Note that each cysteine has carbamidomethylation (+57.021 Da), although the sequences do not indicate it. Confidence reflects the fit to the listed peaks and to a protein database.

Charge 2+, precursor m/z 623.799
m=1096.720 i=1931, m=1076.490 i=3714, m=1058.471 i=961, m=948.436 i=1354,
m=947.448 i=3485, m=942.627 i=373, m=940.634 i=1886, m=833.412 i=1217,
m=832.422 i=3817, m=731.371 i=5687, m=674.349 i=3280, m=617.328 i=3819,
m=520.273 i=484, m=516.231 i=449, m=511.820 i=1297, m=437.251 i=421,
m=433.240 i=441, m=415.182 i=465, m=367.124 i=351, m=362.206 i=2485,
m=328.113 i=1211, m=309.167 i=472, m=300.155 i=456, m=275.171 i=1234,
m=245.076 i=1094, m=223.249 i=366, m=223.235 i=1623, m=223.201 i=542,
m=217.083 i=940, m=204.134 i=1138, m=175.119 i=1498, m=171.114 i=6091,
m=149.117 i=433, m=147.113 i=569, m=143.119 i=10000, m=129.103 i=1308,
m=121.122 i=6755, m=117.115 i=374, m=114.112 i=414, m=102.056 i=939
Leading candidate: AVEDTGGPSASAGK
Probability correct: 0.99
Other possibilities: none
Chemical formula: C50H83N15O22; Matched intensity: 71%; Bond coverage: 12 of 13; Organism: Homo sapiens; Precursor neutral mass: 1245.583 Da
Assigned peaks:
- y1+, 147.113
- y2+, 204.134
- y3+, 275.171
- y4+, 362.206
- y5+, 433.240
- y6+, 520.273
- y7+, 617.328
- y7++, 309.167
- y8+, 674.349
- y9+, 731.371
- y10+, 832.422
- y11+, 947.448
- y12+, 1076.490
- b2+, 171.114
- b3+, 300.155
- b4+, 415.182
- b5+, 516.231
- y1-H2O+, 129.103
- y12-H2O+, 1058.471
- a2+, 143.119
- internal DT, 217.083
- internal ED, 245.076
- imm. E, 102.056

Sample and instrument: Sampled organism(s): Homo sapiens. Sample details: material: kidney tissue; method: LC-MS/MS, Q Exactive HF. The experiment used HCD for fragmentation.